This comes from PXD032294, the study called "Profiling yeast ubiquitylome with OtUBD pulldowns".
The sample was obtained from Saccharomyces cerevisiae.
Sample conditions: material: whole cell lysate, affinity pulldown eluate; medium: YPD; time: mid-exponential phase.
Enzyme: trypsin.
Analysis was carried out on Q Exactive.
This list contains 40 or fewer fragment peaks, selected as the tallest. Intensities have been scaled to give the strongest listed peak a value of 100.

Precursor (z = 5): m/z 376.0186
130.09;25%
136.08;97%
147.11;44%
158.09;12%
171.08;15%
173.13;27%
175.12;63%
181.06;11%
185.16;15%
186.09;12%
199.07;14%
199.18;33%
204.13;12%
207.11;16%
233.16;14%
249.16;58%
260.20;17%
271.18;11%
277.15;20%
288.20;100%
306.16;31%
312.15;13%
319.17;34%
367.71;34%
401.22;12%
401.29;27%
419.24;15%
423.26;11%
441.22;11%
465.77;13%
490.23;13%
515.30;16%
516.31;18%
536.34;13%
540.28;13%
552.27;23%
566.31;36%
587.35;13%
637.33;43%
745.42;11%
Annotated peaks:
y1+ 175.12
y2+ 288.20
y3+ 401.29
b2+ 277.15
y1-NH3+ 158.09
y2-NH3+ 271.18
a2+ 249.16
Y immonium 136.08
Call: IYIKDDKRPASTSLLR
Confidence: fairly high, 90%
Elemental formula: C83H142N24O25 | Theoretical neutral mass: 1875.0578 Da | Error: -0.6 ppm | Explained intensity: 38% | Bonds covered: 4 of 15 | From protein: Mitofusin FZO1 (FZO1, P38297) | Residues: 288-303 | Species: Saccharomyces cerevisiae | Measured neutral mass: 1875.057 Da